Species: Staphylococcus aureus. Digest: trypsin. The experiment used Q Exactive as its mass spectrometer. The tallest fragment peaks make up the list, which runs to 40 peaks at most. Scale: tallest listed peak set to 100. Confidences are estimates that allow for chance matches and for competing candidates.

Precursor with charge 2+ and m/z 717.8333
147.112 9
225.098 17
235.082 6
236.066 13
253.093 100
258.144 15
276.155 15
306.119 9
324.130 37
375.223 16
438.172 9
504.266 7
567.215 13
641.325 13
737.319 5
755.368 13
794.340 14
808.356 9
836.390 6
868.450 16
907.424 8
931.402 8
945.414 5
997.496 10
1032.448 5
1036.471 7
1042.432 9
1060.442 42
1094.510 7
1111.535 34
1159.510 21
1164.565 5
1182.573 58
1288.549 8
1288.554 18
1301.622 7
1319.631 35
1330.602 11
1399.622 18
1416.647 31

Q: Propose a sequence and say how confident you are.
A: {"DHANELNHEVEK": 0.99}

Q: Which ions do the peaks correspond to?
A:
y(1)	147.112
a(2)	225.098
b(2)-18	235.082
b(2)	253.093
y(2)-18	258.144
y(2)	276.155
b(3)-18	306.119
b(3)	324.130
y(3)	375.223
b(4)	438.172
y(4)	504.266
b(5)	567.215
y(5)	641.325
y(6)	755.368
b(7)	794.340
y(7)	868.450
b(8)	931.402
y(8)	997.496
a(9)	1032.448
b(9)-18	1042.432
b(9)	1060.442
y(9)-17	1094.510
y(9)	1111.535
b(10)	1159.510
y(10)-18	1164.565
y(10)	1182.573
b(11)	1288.554
y(11)-18	1301.622
y(11)	1319.631

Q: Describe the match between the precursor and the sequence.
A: A theoretical m/z of 717.8340 puts the error at -1.0 ppm.

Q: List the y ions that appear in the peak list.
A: y1, y2, y3, y4, y5, y6, y7, y8, y9, y10 and y11.

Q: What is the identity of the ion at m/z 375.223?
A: mz=375.223; ion=y(3); description=the last 3 residues (VEK), charge 1+